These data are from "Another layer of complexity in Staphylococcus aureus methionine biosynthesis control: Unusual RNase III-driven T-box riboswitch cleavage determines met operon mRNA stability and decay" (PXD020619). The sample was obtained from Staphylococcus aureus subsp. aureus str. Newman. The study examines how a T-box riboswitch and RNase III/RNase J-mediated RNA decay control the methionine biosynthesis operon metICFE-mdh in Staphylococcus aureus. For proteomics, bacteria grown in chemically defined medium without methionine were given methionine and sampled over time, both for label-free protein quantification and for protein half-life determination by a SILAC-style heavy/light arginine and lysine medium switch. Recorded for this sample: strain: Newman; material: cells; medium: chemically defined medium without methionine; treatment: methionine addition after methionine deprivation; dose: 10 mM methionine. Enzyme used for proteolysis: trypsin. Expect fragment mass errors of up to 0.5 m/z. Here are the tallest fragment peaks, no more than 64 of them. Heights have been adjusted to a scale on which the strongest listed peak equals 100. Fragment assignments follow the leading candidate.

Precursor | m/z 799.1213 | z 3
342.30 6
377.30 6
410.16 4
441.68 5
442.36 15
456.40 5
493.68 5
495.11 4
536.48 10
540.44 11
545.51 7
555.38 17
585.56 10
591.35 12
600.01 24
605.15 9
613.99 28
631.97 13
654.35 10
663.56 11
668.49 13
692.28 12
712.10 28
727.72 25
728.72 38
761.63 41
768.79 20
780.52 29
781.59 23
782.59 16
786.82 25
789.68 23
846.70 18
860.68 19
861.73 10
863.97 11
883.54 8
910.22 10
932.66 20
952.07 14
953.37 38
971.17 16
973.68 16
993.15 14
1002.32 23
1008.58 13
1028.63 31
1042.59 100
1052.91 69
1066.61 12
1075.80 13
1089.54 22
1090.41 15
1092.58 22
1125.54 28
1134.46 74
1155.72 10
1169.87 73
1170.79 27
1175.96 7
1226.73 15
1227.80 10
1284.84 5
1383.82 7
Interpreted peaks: 442.36 = b12³⁺; 545.51 = b10²⁺; 585.56 = y11²⁺; 605.15 = b11-H2O²⁺; 613.99 = b11²⁺; 654.35 = y12²⁺; 712.10 = b13²⁺; 761.63 = y7; 768.79 = b14²⁺; 846.70 = b16²⁺; 860.68 = y8; 861.73 = y8 13C; 953.37 = y18²⁺; 973.68 = y9; 993.15 = b19-H2O²⁺; 1002.32 = b19²⁺; 1052.91 = y20²⁺; 1075.80 = b20²⁺; 1089.54 = b10; 1090.41 = b10 13C; 1125.54 = b21²⁺ or y21-H2O²⁺; 1134.46 = y21²⁺; 1169.87 = y11; 1170.79 = y11 13C; 1226.73 = b11; 1227.80 = b11 13C
Peptide call: KYAQSLNVNAHPVIVGPITFVK
Confidence in the match: almost certain
Close rivals: none close
Modifications: none; Calculated mass: 2394.3424 Da; Precursor error: -0.1 ppm; Matched intensity: 51%; Bonds covered: 12 of 21; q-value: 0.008; Precursor neutral mass: 2394.342 Da; Specificity: one end was not made by the enzyme